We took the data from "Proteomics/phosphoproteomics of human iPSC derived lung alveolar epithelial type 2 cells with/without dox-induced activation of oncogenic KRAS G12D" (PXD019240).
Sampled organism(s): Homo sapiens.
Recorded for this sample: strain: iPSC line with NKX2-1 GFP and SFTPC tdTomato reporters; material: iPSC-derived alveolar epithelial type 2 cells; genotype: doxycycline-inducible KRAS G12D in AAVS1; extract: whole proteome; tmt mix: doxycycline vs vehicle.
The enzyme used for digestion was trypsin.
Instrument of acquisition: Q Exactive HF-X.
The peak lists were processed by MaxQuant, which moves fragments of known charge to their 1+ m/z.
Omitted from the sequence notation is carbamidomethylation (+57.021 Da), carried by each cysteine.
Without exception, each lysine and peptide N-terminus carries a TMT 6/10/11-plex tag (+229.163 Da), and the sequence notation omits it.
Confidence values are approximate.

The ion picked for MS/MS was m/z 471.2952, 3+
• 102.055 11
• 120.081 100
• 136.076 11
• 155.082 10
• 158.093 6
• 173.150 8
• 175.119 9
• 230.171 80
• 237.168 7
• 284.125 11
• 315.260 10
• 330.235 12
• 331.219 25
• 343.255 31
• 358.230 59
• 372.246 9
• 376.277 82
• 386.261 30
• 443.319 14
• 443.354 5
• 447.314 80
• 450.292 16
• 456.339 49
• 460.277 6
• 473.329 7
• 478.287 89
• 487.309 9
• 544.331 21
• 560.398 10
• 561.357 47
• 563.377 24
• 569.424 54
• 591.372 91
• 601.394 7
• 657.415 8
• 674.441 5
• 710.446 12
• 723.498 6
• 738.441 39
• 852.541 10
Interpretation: TFIFLNAK
Certainty: 0.99
Also possible: none in contention
Elemental formula: C63[13C]8H112N12[15N]2O15
Monoisotopic mass: 1410.8641 Da
Intensity explained: 65%
Backbone bonds with an ion: 7 of 7
From protein: Nibrin (NBN, O60934)
Residues: 226-233
Precursor neutral mass: 1410.864 Da
Order not fixed by the main ion series: none
Matched peaks: 120.081 [F immonium], 230.171 [tag ion], 331.219 [b1+], 376.277 [y1+], 447.314 [y2+], 450.292 [a2+], 460.277 [b2-H2O+], 478.287 [b2+], 544.331 [y3-NH3+], 561.357 [y3+], 563.377 [a3+], 591.372 [b3+], 657.415 [y4-NH3+], 674.441 [y4+], 710.446 [a4+], 738.441 [b4+]